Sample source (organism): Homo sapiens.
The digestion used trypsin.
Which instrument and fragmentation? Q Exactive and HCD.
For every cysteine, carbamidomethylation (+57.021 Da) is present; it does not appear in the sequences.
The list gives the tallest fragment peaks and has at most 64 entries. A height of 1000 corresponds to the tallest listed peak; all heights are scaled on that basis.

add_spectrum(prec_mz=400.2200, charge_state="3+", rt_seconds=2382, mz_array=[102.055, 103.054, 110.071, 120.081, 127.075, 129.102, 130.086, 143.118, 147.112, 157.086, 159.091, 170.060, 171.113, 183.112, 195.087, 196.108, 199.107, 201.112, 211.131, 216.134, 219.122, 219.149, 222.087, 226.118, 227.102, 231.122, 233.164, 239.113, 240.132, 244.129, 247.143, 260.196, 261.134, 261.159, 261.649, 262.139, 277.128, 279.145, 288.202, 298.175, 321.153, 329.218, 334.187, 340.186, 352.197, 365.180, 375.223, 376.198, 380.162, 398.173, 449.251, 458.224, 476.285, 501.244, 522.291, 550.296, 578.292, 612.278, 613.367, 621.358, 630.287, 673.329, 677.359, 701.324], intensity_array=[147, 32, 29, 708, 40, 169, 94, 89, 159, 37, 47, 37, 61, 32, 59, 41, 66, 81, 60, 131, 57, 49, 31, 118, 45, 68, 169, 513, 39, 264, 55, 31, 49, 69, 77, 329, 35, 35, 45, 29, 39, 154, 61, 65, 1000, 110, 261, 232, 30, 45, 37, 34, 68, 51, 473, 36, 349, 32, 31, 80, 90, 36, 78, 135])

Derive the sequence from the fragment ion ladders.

Taking the precursor at m/z 400.2200 with its charge of 3+, we get a neutral mass of 1197.638 Da.

y series, C-terminal end first, starting from the mass of water plus a proton (19.018):
y1 147.112: +128.094 = K
y2 262.139: +115.027 = tentatively D
y3 375.223: +113.084 = L/I
y4 522.291: +147.068 = F
y5 621.358: +99.067 = V
From the last y ion to the intact peptide (MH+): 577.29 = residues left unassigned

b series from the N-terminal end, starting value H+ (1.007):
b2 239.113: +238.106 = a gap, perhaps H + T
b3 352.197: +113.084 = L/I
b4 449.251: +97.054 = P
b5 578.292: +129.041 = E
b6 677.359: +99.067 = V

Combined: <238.106>LPEVFL<115.027>K. These steps give only the mass of each gap. L = Leu or Ile.

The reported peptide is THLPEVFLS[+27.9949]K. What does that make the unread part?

The gap of 238.106 is TH, calculated 238.107.
The gap of 115.027 is S[+27.9949], calculated 115.027.
Peptide mass: 1197.639 Da (calculated).

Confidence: 90%
Ion assignments:
* 352.197 = b3
* 120.081 = Imm-F
* 239.113 = b2
* 522.291 = y4
* 578.292 = b5
* 262.139 = y2
* 244.129 = y2-H2O
* 375.223 = y3
* 233.164 = int. FL-CO
* 129.102 = y1-H2O
* 147.112 = y1
* 102.055 = Imm-E
* 130.086 = y1-NH3
* 621.358 = y5
* 677.359 = b6
* 261.649 = y4++
* 261.159 = int. FL
* 199.107 = int. PE-CO
* 340.186 = int. LPE
* 334.187 = b3-H2O
* 247.143 = int. VF
* 219.149 = int. VF-CO
* 227.102 = int. PE
* 449.251 = b4
* 550.296 = a5
* 110.071 = Imm-H